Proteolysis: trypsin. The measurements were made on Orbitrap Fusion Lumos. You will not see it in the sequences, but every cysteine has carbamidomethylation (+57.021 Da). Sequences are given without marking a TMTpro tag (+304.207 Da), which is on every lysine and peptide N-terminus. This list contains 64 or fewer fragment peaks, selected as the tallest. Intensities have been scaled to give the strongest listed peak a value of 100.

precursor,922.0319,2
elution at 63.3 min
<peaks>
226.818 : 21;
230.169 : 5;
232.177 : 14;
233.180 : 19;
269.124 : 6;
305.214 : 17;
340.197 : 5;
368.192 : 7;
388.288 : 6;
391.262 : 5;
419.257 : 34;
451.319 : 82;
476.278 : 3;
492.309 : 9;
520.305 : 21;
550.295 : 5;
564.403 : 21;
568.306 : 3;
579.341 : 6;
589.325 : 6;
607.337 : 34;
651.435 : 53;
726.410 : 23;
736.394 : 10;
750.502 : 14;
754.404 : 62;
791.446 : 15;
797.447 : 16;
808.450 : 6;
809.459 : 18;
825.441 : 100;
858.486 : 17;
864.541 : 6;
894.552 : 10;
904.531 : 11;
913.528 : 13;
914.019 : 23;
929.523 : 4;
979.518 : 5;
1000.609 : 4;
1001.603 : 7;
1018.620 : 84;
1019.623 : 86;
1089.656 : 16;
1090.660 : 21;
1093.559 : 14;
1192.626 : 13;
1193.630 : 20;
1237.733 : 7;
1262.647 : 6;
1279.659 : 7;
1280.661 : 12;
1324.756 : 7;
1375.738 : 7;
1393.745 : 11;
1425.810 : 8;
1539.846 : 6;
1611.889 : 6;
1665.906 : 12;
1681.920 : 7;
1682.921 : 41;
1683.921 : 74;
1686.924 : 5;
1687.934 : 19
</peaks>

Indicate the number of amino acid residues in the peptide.
Peptide length = 12 residues.

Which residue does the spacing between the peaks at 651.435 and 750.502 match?
The separation is 99.067, consistent with valine (V) at residue mass 99.068.

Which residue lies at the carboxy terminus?
The residue is lysine (K).

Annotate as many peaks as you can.
451.319 = y1 | 564.403 = y2 | 651.435 = y3 | 750.502 = y4 | 864.541 = y5 | 1018.620 = y7 | 1089.656 = y8 | 419.257 = b1 | 520.305 = b2 | 607.337 = b3 | 754.404 = b4 | 825.441 = b5 | 979.518 = b7 | 1093.559 = b8 | 1192.626 = b9 | 1279.659 = b10 | 1000.609 = y7-H2O | 1001.603 = y7-NH3 | 589.325 = b3-H2O | 736.394 = b4-H2O | 391.262 = a1 | 492.309 = a2 | 579.341 = a3 | 726.410 = a4 | 797.447 = a5 | 269.124 = internal PGN | 368.192 = internal PGNV | 568.306 = internal PGNVSI | 305.214 = cleaved tag | 1019.623 = y7 isotope | 1090.660 = y8 isotope

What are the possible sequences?
NTSFAPGNVSIK
Match probability: 99%

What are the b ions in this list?
b1, b2, b3, b4, b5, b7, b8, b9 and b10.

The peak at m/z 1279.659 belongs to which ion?
The signal at m/z 1279.659 is annotated b10: the first 10 residues (NTSFAPGNVS), charge 1+.